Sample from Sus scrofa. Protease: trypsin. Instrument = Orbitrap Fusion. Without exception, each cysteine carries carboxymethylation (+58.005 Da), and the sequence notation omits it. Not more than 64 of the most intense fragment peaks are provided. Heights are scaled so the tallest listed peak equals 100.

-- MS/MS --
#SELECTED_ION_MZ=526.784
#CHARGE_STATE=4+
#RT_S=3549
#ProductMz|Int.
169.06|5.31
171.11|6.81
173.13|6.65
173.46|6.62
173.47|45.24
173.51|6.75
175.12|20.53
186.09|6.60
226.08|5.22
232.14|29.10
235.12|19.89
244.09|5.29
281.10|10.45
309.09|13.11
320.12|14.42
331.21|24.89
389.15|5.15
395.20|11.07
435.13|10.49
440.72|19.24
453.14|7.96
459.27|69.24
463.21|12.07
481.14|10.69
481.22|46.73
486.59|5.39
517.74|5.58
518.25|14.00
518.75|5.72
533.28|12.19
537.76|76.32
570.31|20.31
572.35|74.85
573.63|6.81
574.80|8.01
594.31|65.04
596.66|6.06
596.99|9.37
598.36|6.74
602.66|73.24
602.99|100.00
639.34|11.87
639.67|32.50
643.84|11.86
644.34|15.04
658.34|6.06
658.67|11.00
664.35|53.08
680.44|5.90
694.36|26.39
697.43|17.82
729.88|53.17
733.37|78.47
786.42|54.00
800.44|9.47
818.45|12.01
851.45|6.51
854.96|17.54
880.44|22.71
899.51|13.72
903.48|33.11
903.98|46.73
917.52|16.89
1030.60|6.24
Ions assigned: 175.12 is y1 +R; 518.25 is y4 +EVD; 395.20 is y6++ +RD; 481.22 is y8++ +GD; 537.76 is y9++ +I; 594.31 is y10++ +I; 643.84 is y11++ +V; 694.36 is y12++ +T; 729.88 is y13++ +A; 786.42 is y14++ +L; 854.96 is y15++ +H; 570.31 is y15+++; 903.48 is y16++ +P; 602.66 is y16+++; 664.35 is y18+++ +GQ; 171.11 is b2 +LG; 533.28 is b5 +QPH; 818.45 is b8 +LAT; 917.52 is b9 +V; 459.27 is b9++; 1030.60 is b10 +I; 572.35 is b11++ +I; 800.44 is b8-H2O; 899.51 is b9-H2O; 186.09 is internal GQ; 235.12 is internal PH; 602.99 is y16+++ isotope; 644.34 is y11++ isotope; 903.98 is y16++ isotope
Best hit: LGQPHLATVIIGDRDEVDR [99%]
Modifications: none
Calculated mass: 2103.1073 Da
Matched intensity: 67%
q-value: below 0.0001